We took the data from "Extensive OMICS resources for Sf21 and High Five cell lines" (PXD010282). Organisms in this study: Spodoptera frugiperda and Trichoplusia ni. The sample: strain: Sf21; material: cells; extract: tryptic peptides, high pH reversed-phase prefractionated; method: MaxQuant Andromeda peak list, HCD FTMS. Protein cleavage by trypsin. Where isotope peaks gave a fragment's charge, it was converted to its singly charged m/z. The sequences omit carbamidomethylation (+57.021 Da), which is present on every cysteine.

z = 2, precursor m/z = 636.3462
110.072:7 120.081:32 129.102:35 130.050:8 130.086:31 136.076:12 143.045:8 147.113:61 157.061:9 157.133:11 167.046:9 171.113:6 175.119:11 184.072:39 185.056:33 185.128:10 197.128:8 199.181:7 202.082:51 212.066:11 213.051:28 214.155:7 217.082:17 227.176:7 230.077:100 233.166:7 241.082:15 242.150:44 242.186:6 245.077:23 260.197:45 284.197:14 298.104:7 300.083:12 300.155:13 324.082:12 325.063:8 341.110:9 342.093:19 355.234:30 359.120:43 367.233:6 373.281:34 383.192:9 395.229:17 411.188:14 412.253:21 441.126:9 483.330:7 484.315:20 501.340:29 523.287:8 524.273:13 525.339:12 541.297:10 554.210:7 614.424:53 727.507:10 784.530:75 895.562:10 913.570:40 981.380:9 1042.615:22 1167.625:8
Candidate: NDEEGLLQILK, probability 0.99
Elemental formula: C55H94N14O20; Monoisotopic mass: 1270.6769 Da; Mass error: +0.8 ppm; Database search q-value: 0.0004; Cleavage: one end was not made by the enzyme
Ion assignments: 147.113 (y1); 260.197 (y2); 373.281 (y3); 501.340 (y4); 614.424 (y5); 727.507 (y6); 784.530 (y7); 913.570 (y8); 1042.615 (y9); 230.077 (b2); 359.120 (b3); 129.102 (y1-H2O); 130.086 (y1-NH3); 242.186 (y2-H2O); 483.330 (y4-H2O); 484.315 (y4-NH3); 895.562 (y8-H2O); 212.066 (b2-H2O); 213.051 (b2-NH3); 341.110 (b3-H2O); 342.093 (b3-NH3); 202.082 (a2); 171.113 (int. GL); 199.181 (int. LL-CO); 214.155 (int. LQ-CO); 217.082 (int. DE-CO); 227.176 (int. LL); 242.150 (int. LQ); 245.077 (int. DE); 284.197 (int. GLL); 300.155 (int. EGL); 355.234 (int. LLQ); 412.253 (int. GLLQ)